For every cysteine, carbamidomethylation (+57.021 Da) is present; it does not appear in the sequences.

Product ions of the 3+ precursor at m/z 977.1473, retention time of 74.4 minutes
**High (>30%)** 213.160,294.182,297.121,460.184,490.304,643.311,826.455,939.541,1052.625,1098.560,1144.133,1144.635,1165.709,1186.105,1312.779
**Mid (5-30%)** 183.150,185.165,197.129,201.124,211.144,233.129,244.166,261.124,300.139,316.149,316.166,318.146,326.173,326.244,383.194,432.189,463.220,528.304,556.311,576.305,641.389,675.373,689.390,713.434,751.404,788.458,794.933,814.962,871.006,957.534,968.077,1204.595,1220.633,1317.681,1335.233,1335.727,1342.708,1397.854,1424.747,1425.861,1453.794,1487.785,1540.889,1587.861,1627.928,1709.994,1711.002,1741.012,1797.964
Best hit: (pyro)-QGQYVPMAIEDQVAVIYCGVRGHLDK (0.60)
Fragment matches:
* 1204.595 = y10
* 1317.681 = y11
* 1487.785 = y13
* 1186.105 = y21^2+
* 297.121 = b3
* 460.184 = b4
* 432.189 = a4
Apparently also in the isolation window: LVLSDLFIIINRPNTPK [z=2] - b2 213.160, y2 244.166, b3 326.244, b5 528.304, y5 556.311, b6 641.389, b7 788.458, y7 826.455, y8 939.541, y9 1052.625, y10 1165.709, y11 1312.779, b12 1397.854, y12 1425.861, y13 1540.889, y14 1627.928, b15 1709.994, y15 1741.012

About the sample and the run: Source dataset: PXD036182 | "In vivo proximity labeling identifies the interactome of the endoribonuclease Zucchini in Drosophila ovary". This one is from Drosophila melanogaster. Sample details: material: ovary; genotype: transgenic Zucchini-TurboID; treatment: bait: Zucchini-TurboID; extract: streptavidin-enriched biotinylated peptides. enzyme=trypsin. Acquisition: HCD on Orbitrap Eclipse.